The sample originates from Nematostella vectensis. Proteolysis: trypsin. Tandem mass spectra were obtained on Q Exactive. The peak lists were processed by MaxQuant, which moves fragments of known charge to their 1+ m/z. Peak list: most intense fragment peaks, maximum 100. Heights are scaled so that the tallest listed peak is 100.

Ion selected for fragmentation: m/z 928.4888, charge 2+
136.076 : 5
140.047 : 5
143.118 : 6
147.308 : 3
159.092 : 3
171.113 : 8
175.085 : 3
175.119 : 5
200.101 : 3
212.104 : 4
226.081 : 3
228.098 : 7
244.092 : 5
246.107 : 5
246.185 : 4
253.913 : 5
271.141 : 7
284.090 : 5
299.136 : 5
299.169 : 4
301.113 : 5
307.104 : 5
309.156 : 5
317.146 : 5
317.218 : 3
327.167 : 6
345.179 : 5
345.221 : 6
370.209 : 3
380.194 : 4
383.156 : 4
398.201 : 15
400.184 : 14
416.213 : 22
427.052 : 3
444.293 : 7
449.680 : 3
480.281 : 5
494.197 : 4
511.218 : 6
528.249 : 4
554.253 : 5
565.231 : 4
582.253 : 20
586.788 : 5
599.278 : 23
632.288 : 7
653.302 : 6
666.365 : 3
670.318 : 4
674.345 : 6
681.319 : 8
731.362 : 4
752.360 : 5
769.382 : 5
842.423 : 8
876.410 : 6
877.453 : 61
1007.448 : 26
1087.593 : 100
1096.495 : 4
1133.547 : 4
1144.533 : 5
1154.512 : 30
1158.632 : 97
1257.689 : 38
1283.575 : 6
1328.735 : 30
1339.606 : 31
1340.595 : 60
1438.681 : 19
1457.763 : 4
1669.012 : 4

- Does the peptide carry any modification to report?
  None to report.

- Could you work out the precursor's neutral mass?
  1854.963 Da, where the mass equals 2 times (m/z − 1.00728).

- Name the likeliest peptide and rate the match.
  VGNEQAVAPLPNWYAVK (0.99)

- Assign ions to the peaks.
  immonium Y (136.076) | AV-CO internal (143.118) | immonium W (159.092) | AV internal (171.113) | QA internal (200.101) | PN internal (212.104) | NE-H2O internal (226.081) | NE internal (244.092) | y2 (246.185) | b3 (271.141) | QAV internal (299.169) | GNE internal (301.113) | y3 (317.218) | QAVA internal (370.209) | b4-NH3 (383.156) | b4 (400.184) | y4 (480.281) | b5-NH3 (511.218) | b5 (528.249) | b6-NH3 (582.253) | b6 (599.278) | y5 (666.365) | b7-NH3 (681.319) | b8-NH3 (752.360) | b8 (769.382) | y7 (877.453) | y9 (1087.593) | y10 (1158.632) | y11 (1257.689) | y12 (1328.735)

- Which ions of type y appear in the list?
  y2, y3, y4, y5, y7, y9, y10, y11 and y12.

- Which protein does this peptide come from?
  alpha-L-fucosidase (NEMVEDRAFT_v1g203311, A7RWS4), residues 232 to 248.

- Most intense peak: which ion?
  m/z 1087.593 is assigned as y9, that is, the last 9 residues (PLPNWYAVK), charge 1+.